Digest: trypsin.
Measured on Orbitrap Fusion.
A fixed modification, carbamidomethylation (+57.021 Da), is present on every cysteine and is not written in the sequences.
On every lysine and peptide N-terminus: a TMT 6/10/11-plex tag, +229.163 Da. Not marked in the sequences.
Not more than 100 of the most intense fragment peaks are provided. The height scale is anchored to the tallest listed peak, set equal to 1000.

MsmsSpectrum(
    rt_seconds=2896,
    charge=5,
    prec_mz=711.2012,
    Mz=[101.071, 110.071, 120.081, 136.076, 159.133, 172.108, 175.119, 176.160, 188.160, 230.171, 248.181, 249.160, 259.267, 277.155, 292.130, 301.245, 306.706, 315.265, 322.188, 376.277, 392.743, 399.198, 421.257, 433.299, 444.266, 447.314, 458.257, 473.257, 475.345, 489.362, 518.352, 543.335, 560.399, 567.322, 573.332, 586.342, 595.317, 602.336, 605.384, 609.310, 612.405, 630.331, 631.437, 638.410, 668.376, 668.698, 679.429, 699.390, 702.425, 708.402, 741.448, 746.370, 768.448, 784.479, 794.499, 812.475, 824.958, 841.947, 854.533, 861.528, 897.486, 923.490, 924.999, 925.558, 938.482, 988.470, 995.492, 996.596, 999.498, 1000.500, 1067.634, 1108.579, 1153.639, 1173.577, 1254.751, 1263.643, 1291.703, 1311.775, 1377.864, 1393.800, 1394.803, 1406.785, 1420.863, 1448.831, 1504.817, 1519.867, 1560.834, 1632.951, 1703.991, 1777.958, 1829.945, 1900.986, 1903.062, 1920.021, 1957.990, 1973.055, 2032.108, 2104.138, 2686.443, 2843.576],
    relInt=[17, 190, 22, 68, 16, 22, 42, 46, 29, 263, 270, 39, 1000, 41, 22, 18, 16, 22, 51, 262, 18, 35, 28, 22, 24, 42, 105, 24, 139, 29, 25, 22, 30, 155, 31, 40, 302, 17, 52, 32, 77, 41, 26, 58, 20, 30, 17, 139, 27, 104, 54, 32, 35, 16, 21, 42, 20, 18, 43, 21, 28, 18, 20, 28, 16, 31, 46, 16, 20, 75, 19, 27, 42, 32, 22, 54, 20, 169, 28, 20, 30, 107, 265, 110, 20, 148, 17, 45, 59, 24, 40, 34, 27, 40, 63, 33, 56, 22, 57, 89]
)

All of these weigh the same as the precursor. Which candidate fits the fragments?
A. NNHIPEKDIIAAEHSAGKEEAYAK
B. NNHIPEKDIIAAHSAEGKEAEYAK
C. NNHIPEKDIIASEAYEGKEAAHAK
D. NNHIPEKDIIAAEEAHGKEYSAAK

D. Matched b and y ions stand at 13 for A, 12 for B, 11 for C and 21 for D.

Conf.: near certain
Labelled peaks: y1 = 376.277, y2 = 447.314, y3 = 518.352, y4 = 605.384, y5 = 768.448, y6 = 897.486, y7 = 1254.751, y8 = 1311.775, y9 = 1448.831, y11++ = 824.958, y12 = 1777.958, y13++ = 924.999, y14 = 1920.021, b2 = 458.257, b3 = 595.317, b4 = 708.402, b8 = 1406.785, b9 = 1519.867, b10 = 1632.951, b11 = 1703.991, b15 = 2104.138, a3 = 567.322, int EKD = 602.336, int PEKD = 699.390, int PEKDI = 812.475, int PEKDII = 925.558, H immonium = 110.071, Y immonium = 136.076, whole tag = 230.171